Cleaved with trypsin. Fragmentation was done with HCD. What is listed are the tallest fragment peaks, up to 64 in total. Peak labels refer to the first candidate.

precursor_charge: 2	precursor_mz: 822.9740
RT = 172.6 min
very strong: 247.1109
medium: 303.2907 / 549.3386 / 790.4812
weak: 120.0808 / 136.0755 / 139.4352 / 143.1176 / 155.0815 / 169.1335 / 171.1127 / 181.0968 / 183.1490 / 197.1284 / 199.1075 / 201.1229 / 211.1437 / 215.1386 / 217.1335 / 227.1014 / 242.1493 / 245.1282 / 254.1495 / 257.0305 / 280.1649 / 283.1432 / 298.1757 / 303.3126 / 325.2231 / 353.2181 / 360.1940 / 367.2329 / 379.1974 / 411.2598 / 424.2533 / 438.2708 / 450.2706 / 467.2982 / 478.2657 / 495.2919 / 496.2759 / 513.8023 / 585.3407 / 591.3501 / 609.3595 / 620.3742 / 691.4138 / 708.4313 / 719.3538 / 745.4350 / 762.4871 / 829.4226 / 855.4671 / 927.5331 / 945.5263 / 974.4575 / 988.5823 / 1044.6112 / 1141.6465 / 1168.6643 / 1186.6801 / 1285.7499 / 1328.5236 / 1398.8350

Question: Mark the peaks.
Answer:
ion	m/z
y2 +PM	247.1109
y3 +L	360.1940
y8	855.4671
b2 +VA	171.1127
b3 +A	242.1493
b5 +PV	438.2708
b6 +G	495.2919
b8 +PV	691.4138
b9 +V	790.4812
b11 +PT	988.5823
b13 +PT	1186.6801
b14 +V	1285.7499
b15 +L	1398.8350
b13-H2O	1168.6643
a2	143.1176
a6	467.2982
a9	762.4871
int GP	155.0815
int PV-CO	169.1335
int PT-H2O	181.0968
int LP-CO	183.1490
int PV	197.1284
int PT	199.1075
int TV	201.1229
int LP	211.1437
int PVG	254.1495
int VPT-H2O	280.1649
int VPT	298.1757
int VGPV	353.2181
int PTVL	411.2598
int PVGPV	450.2706
int PTPTV	496.2759
int PVGPVV	549.3386
int PVVPTP	591.3501
int PTPTVL	609.3595

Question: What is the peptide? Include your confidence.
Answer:
1. VAAPVGPVVPTPTVLPM | 0.99

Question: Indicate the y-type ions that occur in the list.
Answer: y2, y3 and y8.

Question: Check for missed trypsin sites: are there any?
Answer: Missed cleavages: none.

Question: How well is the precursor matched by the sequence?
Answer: Error +0.8 ppm vs. calculated m/z 822.9733.